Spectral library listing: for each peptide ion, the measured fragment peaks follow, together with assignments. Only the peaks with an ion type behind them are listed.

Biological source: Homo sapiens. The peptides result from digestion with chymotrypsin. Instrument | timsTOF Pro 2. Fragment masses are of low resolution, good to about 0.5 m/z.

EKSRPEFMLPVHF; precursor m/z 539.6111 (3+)
1100.54/101 <b9-H2O>
1005.47/215 <b8>
743.41/121 <y6>
726.37/88 <b12++>
709.37/199 <b6-H2O>
680.36/500 <y11++>
612.37/539 <y5>
598.33/163 <b5>
559.81/118 <b9++>
533.64/999 <precursor-H2O+++>
503.27/88 <b8++>
500.29/237 <y4 M+1>
499.30/801 <y4>
494.27/161 <b8-H2O++>
303.18/473 <y2>
240.17/130 <b2-H2O>
Posterior probability: 95%
Lower-ranked matches: EKARPEYMLPVHF 5%

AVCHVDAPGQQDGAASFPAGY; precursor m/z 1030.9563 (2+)
1365.55/50 <y14>
1021.94/71 <precursor-H2O++>
978.49/43 <b10>
940.92/86 <b20++>
912.41/128 <b19++>
867.87/99 <b18-NH3++ or b18-H2O++>
712.34/78 <y7>
696.33/221 <b7>
641.31/195 <y6>
625.30/75 <b6>
555.28/52 <y5 M+1>
554.28/426 <y5>
408.22/128 <y4 M+1>
407.22/999 <y4>
310.17/62 <y3>
Posterior probability: 99%

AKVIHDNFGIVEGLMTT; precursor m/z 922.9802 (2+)
1433.63/127 <y13>
920.48/201 <y9>
913.97/397 <precursor-H2O++>
863.45/282 <y8>
823.45/147 <y15++>
812.94/654 <b15++>
750.38/162 <y7>
747.42/999 <b14++>
690.88/383 <b13++>
651.31/224 <y6>
522.29/154 <y5>
412.32/248 <b4>
352.18/134 <y3>
Posterior probability: 99%

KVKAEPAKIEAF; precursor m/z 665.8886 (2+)
975.50/256 <y9>
966.60/81 <b9 M+1>
965.62/151 <b9>
853.54/98 <b8 M+1>
852.53/187 <b8>
775.45/313 <y7>
724.44/205 <b7>
656.90/210 <precursor-H2O++>
607.36/239 <y5>
601.87/183 <y11++>
583.37/792 <b11++>
557.38/144 <b5 M+1>
556.37/381 <b5>
552.33/361 <y10++>
547.85/999 <b10++>
538.84/77 <b10-H2O++>
538.32/108 <b5-H2O>
427.33/325 <b4>
237.16/81 <y2>
228.21/84 <b2>
Posterior probability: 99%